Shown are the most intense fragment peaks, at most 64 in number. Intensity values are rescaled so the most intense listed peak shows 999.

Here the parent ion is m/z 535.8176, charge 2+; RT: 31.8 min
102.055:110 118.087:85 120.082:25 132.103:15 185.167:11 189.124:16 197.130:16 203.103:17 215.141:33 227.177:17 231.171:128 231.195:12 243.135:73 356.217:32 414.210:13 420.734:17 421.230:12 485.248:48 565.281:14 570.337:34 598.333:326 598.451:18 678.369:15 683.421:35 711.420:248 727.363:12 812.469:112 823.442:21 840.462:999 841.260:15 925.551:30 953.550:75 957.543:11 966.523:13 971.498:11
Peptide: RQEAILEIV
How sure: 99%
Mods: none | Monoisotopic mass: 1069.6132 Da | Error: +7.0 ppm | Intensity explained: 91% | Backbone bonds with an ion: 6 of 8 | Termini: one end was not made by the enzyme
Annotation: immonium E at 102.06 | y1 at 118.09 | LE-CO internal at 215.14 | IL internal at 227.18 | y2 at 231.17 | LE internal at 243.14 | b6^2+ at 356.22 | b3 at 414.21 | b7^2+ at 420.73 | b4 at 485.25 | a5 at 570.34 | b5 at 598.33 | a6 at 683.42 | b6 at 711.42 | a7 at 812.47 | b7-NH3 at 823.44 | b7 at 840.46 | a8 at 925.55 | b8 at 953.55

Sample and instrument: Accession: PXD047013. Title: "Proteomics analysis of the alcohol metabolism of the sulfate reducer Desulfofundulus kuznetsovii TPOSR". The sample was obtained from Desulfofundulus sp. TPOSR. Conditions of this sample: strain: TPOSR (DSM 110707); genome: GCF_011393055.1; material: cells; treatment: methanol (20 mM) as electron donor; time: mid-exponential phase. Enzymatic digestion was performed using trypsin. Fragmentation by HCD; spectra measured on Orbitrap Exploris 480.